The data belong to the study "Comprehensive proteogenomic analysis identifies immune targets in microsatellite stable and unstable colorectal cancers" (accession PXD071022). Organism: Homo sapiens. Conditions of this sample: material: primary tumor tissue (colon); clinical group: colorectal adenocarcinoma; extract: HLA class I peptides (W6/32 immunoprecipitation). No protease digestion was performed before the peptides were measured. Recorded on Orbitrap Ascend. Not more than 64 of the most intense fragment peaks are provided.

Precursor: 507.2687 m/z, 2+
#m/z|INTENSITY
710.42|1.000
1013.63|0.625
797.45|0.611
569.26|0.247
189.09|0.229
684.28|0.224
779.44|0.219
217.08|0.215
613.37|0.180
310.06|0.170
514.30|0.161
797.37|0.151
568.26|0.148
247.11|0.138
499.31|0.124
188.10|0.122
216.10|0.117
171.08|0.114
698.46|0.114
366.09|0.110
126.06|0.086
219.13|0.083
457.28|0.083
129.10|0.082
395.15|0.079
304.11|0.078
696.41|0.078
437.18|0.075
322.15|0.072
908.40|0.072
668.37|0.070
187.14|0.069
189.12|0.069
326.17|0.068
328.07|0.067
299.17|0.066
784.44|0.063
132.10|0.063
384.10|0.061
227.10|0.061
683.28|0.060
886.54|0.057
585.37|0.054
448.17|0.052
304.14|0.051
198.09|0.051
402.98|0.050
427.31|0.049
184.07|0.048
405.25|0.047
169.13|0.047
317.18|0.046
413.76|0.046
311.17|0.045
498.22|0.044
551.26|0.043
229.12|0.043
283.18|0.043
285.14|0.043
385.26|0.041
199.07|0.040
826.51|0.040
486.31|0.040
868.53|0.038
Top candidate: SESPVERPL
Est. probability: 99%
Calculated monoisotopic mass: 1012.5189 Da
Precursor mass error: +3.9 ppm
Protein: SRSF protein kinase 1 (SRPK1, Q96SB4)
Matched peaks:
132.10 → y1
189.09 → a2
199.07 → b2-18
217.08 → b2
304.11 → b3
326.17 → int(PVE)
385.26 → y3
514.30 → y4
613.37 → y5
710.42 → y6
779.44 → y7-18
797.45 → y7
Likely co-fragmented peptide: KTKQVIQGL/2 at m/z 507.82, with y2 189.12, y3 317.18, b4 486.31, b5 585.37, b6 698.46, b7 826.51, y8 886.54